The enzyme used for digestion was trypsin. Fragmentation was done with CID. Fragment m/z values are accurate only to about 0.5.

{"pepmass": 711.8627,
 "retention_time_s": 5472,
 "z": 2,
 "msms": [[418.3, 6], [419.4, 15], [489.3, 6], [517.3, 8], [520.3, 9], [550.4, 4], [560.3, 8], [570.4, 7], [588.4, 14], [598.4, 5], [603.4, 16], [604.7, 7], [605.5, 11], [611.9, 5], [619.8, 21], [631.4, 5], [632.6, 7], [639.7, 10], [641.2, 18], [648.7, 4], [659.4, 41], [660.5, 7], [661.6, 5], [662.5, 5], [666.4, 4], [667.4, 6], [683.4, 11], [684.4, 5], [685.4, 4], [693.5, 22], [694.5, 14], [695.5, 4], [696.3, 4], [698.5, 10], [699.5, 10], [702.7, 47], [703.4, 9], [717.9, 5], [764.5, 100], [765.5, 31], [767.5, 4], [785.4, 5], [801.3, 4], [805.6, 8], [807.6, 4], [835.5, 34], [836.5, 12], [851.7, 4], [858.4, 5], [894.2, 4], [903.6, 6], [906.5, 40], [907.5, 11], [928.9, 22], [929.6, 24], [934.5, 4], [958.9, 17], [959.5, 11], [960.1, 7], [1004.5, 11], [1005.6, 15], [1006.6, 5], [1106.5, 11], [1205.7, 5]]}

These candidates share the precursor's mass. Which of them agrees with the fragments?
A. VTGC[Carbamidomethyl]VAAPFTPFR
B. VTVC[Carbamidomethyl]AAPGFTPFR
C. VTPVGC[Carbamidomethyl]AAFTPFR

A, sequence VTGC[Carbamidomethyl]VAAPFTPFR. b and y ions matched in the spectrum: 15 for A, 8 for B and 8 for C.

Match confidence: near certain, 99%
Peak assignments: 419.4 y3, 520.3 y4, 667.4 y5, 764.5 y6, 835.5 y7, 906.5 y8, 1005.6 y9, 611.9 y11++, 662.5 y12++, 517.3 b5, 588.4 b6, 659.4 b7, 903.6 b9, 1004.5 b10, 570.4 b6-H2O, 489.3 a5, 631.4 a7, 702.7 parent-H2O++, 660.5 b7 isotope, 765.5 y6 isotope, 836.5 y7 isotope, 907.5 y8 isotope, 1006.6 y9 isotope